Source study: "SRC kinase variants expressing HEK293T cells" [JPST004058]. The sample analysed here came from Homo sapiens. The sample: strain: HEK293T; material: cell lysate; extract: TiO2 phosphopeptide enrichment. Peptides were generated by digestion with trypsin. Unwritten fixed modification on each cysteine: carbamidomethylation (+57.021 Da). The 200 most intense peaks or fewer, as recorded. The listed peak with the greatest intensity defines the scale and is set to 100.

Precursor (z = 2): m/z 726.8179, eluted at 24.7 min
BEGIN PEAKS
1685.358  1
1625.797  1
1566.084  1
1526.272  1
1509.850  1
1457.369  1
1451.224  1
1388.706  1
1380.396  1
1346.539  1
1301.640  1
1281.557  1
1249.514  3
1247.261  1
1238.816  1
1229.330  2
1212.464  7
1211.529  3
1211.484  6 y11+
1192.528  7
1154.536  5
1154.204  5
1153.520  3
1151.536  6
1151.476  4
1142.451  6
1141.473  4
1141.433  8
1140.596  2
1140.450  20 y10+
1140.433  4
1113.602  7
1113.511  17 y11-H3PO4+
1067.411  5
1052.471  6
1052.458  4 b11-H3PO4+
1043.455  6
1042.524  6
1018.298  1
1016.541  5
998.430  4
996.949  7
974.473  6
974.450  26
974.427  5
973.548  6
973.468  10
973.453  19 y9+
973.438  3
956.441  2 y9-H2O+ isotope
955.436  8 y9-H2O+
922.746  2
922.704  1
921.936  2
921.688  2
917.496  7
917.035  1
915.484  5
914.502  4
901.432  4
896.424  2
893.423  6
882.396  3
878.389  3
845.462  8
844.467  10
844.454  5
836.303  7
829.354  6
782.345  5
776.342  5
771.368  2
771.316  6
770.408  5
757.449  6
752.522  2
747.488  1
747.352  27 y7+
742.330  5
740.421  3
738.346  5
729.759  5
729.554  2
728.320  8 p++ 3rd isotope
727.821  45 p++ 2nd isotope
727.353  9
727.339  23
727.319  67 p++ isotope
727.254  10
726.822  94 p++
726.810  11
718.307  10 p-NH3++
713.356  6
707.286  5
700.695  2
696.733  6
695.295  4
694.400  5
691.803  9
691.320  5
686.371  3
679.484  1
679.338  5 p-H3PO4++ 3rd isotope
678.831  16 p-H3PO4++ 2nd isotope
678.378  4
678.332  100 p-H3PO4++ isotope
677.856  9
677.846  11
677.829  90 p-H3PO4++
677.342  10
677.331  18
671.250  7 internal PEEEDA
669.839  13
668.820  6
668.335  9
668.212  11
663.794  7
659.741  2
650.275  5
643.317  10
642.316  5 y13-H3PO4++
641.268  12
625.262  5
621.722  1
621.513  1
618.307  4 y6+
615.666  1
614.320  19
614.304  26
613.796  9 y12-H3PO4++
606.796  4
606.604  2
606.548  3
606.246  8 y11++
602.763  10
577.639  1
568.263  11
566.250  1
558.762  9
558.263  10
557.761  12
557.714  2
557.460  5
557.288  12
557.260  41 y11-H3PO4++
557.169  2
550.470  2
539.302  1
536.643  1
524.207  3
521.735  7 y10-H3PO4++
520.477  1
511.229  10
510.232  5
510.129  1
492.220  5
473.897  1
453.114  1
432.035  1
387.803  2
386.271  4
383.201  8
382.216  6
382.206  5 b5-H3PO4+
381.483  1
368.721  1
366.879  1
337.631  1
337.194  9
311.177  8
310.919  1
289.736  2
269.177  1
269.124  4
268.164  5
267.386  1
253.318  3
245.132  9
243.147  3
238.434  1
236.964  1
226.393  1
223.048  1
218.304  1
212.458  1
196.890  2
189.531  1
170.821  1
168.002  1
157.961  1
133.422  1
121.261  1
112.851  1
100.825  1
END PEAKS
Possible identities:
* AGLAS(ph)PEEEDAVGK	99%
PTMs: phosphorylation on S5
Monoisotopic mass: 1451.6181 Da
Error: +2.2 ppm
Matched intensity: 44%
Bond coverage: 5 of 13
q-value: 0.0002
From protein: Protein timeless homolog (TIMELESS, Q9UNS1)